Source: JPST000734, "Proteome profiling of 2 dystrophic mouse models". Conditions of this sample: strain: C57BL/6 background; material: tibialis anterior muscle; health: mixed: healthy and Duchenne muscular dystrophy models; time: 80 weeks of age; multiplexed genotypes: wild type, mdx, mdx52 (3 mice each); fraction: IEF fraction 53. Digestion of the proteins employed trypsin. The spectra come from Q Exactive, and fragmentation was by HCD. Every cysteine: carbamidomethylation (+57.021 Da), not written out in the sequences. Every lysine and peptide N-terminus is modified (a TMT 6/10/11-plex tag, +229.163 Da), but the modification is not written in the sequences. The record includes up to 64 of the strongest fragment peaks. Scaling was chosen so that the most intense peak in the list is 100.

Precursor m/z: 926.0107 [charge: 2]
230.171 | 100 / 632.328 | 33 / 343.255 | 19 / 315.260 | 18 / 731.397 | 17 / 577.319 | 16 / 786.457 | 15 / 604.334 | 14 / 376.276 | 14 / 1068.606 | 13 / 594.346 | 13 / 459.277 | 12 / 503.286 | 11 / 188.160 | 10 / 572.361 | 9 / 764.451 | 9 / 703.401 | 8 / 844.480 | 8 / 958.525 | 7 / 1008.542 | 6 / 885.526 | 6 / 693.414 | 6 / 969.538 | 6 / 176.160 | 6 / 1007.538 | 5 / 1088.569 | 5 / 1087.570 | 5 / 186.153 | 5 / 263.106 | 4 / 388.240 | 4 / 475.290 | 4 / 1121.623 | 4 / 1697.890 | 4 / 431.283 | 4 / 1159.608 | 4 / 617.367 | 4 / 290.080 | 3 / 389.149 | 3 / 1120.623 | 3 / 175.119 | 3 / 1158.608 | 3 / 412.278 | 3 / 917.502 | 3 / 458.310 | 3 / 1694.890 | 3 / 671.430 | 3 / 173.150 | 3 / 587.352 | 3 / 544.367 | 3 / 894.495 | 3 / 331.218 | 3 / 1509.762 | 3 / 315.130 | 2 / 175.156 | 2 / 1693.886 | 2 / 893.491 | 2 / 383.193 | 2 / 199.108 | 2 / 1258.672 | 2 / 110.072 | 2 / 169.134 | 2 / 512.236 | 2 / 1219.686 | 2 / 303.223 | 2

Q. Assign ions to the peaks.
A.
y(1): 376.28
y(2): 594.35
y(3): 693.41
y(4): 764.45
y(5): 893.49
y(6): 1007.54
y(7): 1120.62
y(8): 1219.69
b(1): 343.26
b(2): 503.29
b(3): 632.33
b(4): 731.40
b(5): 844.48
b(6): 958.53
b(7): 1087.57
b(8): 1158.61
y(2)-NH3: 577.32
a(1): 315.26
a(2): 475.29
a(3): 604.33
a(4): 703.40
parent-NH3^2+: 917.50
internal CE: 290.08
internal NEA: 315.13
internal CEV: 389.15
tag ion: 230.17
y(6) isotope: 1008.54
b(7) isotope: 1088.57
y(7) isotope: 1121.62
b(8) isotope: 1159.61

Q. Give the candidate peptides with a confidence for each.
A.
#1 ICEVINEAVW(diox)K | 0.90

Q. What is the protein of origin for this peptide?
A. Tripeptidyl-peptidase 2 (Tpp2, Q64514), residues 341 to 351.

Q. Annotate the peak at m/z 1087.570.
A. For m/z 1087.570, the assignment is b(7): the first 7 residues (ICEVINE), charge 1+.